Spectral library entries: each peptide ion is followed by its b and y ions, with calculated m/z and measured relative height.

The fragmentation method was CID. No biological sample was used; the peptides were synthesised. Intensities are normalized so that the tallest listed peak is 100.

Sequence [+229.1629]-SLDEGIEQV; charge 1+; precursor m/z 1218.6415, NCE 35
```text
430.286, Intensität 7 "b2"
545.313, Intensität 66 "b3"
674.356, Intensität 35 "b4"
731.377, Intensität 43 "b5"
844.461, Intensität 68 "b6"
902.447, Intensität 1 "y8"
973.504, Intensität 100 "b7"
1101.562, Intensität 97 "b8"
```

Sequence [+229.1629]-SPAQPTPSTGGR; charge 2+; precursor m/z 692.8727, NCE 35
```text
287.651, Intensität 4 "y6(2+)"
289.162, Intensität 15 "y3"
317.202, Intensität 44 "b1"
390.210, Intensität 2 "y4"
477.242, Intensität 2 "y5"
485.292, Intensität 16 "b3"
486.249, Intensität 3 "y10(2+)"
534.775, Intensität 3 "y11(2+)"
574.294, Intensität 20 "y6"
613.351, Intensität 66 "b4"
675.342, Intensität 8 "y7"
710.403, Intensität 2 "b5"
772.395, Intensität 89 "y8"
811.451, Intensität 29 "b6"
900.453, Intensität 7 "y9"
971.490, Intensität 6 "y10"
995.536, Intensität 4 "b8"
1068.543, Intensität 100 "y11"
1096.584, Intensität 2 "b9"
1153.605, Intensität 1 "b10"
1210.627, Intensität 6 "b11"
```

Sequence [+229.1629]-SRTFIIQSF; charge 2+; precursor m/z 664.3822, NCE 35
```text
253.118, Intensität 5 "y2"
361.213, Intensität 4 "b4(2+)"
381.177, Intensität 2 "y3"
417.755, Intensität 11 "b5(2+)"
473.303, Intensität 8 "b2"
474.297, Intensität 22 "b6(2+)"
538.327, Intensität 100 "b7(2+)"
574.351, Intensität 2 "b3"
581.843, Intensität 42 "b8(2+)"
721.419, Intensität 4 "b4"
834.503, Intensität 18 "b5"
947.588, Intensität 28 "b6"
1011.562, Intensität 1 "y8"
1075.646, Intensität 15 "b7"
1162.678, Intensität 2 "b8"
```

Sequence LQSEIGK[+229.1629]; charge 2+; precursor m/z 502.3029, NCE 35
```text
242.150, Intensität 45 "b2"
329.182, Intensität 12 "b3"
338.216, Intensität 2 "y4(2+)"
376.276, Intensität 32 "y1"
381.732, Intensität 5 "y5(2+)"
433.297, Intensität 100 "y2"
445.761, Intensität 14 "y6(2+)"
458.225, Intensität 34 "b4"
546.381, Intensität 43 "y3"
571.309, Intensität 41 "b5"
628.330, Intensität 12 "b6"
675.424, Intensität 23 "y4"
762.456, Intensität 79 "y5"
```

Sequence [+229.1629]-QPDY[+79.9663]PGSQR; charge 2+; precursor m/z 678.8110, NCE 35
```text
303.178, Intensität 4 "y2"
358.229, Intensität 67 "b1"
390.210, Intensität 4 "y3"
447.231, Intensität 3 "y4"
455.282, Intensität 1 "b2"
500.200, Intensität 3 "y8(2+)"
544.284, Intensität 20 "y5"
570.308, Intensität 100 "b3"
787.313, Intensität 75 "y6"
813.338, Intensität 24 "b4"
902.340, Intensität 5 "y7"
910.391, Intensität 1 "b5"
967.412, Intensität 6 "b6"
999.393, Intensität 67 "y8"
1054.444, Intensität 1 "b7"
1182.503, Intensität 7 "b8"
```

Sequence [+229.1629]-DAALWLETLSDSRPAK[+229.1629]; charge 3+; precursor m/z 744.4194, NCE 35
```text
272.686, Intensität 3 "y3(2+)"
345.197, Intensität 12 "b1"
350.737, Intensität 2 "y4(2+)"
376.276, Intensität 24 "y1"
394.253, Intensität 100 "y5(2+)"
416.234, Intensität 11 "b2"
447.313, Intensität 6 "y2"
451.766, Intensität 3 "y6(2+)"
487.271, Intensität 16 "b3"
495.283, Intensität 2 "y7(2+)"
544.366, Intensität 53 "y3"
551.825, Intensität 2 "y8(2+)"
600.355, Intensität 31 "b4"
602.348, Intensität 31 "y9(2+)"
666.870, Intensität 8 "y10(2+)"
700.467, Intensität 6 "y4"
723.412, Intensität 19 "y11(2+)"
786.435, Intensität 25 "b5"
787.499, Intensität 24 "y5"
816.451, Intensität 24 "y12(2+)"
844.446, Intensität 22 "b13(2+)"
872.993, Intensität 18 "y13(2+)"
899.519, Intensität 15 "b6"
902.526, Intensität 5 "y6"
908.512, Intensität 15 "y14(2+)"
928.491, Intensität 5 "b15(2+)"
944.031, Intensität 26 "y15(2+)"
989.558, Intensität 6 "y7"
1028.561, Intensität 22 "b7"
1102.642, Intensität 3 "y8"
1129.609, Intensität 4 "b8"
1203.689, Intensität 4 "y9"
1242.693, Intensität 2 "b9"
1329.725, Intensität 1 "b10"
1332.732, Intensität 5 "y10"
1444.752, Intensität 14 "b11"
1445.816, Intensität 15 "y11"
1531.784, Intensität 1 "b12"
1631.895, Intensität 1 "y12"
```

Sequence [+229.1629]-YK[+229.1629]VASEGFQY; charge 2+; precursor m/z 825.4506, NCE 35
```text
310.140, Intensität 1 "y2"
393.234, Intensität 1 "b1"
504.318, Intensität 5 "b5(2+)"
568.839, Intensität 13 "b6(2+)"
597.350, Intensität 11 "b7(2+)"
670.884, Intensität 32 "b8(2+)"
734.914, Intensität 100 "b9(2+)"
750.491, Intensität 5 "b2"
849.560, Intensität 4 "b3"
920.597, Intensität 7 "b4"
1007.629, Intensität 3 "b5"
1136.672, Intensität 4 "b6"
1193.693, Intensität 4 "b7"
1257.668, Intensität 2 "y9"
1340.761, Intensität 7 "b8"
```

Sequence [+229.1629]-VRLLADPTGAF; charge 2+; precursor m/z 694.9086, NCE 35
```text
391.776, Intensität 2 "b5(2+)"
449.290, Intensität 100 "b6(2+)"
485.340, Intensität 1 "b2"
492.245, Intensität 31 "y5"
497.816, Intensität 1 "b7(2+)"
530.793, Intensität 2 "y10(2+)"
548.340, Intensität 6 "b8(2+)"
576.851, Intensität 17 "b9(2+)"
598.424, Intensität 10 "b3"
607.272, Intensität 2 "y6"
612.369, Intensität 28 "b10(2+)"
711.508, Intensität 2 "b4"
782.545, Intensität 4 "b5"
897.572, Intensität 57 "b6"
1060.579, Intensität 1 "y10"
1095.672, Intensität 1 "b8"
1152.694, Intensität 1 "b9"
1223.731, Intensität 1 "b10"
```

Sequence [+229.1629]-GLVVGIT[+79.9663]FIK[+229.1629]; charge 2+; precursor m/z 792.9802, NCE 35
```text
287.192, Intensität 8 "b1"
376.276, Intensität 50 "y1"
400.276, Intensität 31 "b2"
489.360, Intensität 20 "y2"
499.344, Intensität 58 "b3"
598.413, Intensität 56 "b4"
636.428, Intensität 100 "y3"
649.888, Intensität 3 "y9(2+)"
655.434, Intensität 22 "b5"
768.518, Intensität 39 "b6"
817.442, Intensität 7 "y4"
930.526, Intensität 2 "y5"
949.532, Intensität 1 "b7"
987.548, Intensität 21 "y6"
1086.616, Intensität 15 "y7"
1096.600, Intensität 2 "b8"
1185.685, Intensität 7 "y8"
1209.685, Intensität 20 "b9"
```

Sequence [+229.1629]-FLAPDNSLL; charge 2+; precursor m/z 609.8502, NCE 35
```text
245.186, Intensität 6 "y2"
377.239, Intensität 11 "b1"
490.323, Intensität 28 "b2"
561.288, Intensität 100 "y5"
658.413, Intensität 83 "b4"
729.378, Intensität 22 "y7"
887.482, Intensität 11 "b6"
974.514, Intensität 72 "b7"
1087.599, Intensität 6 "b8"
```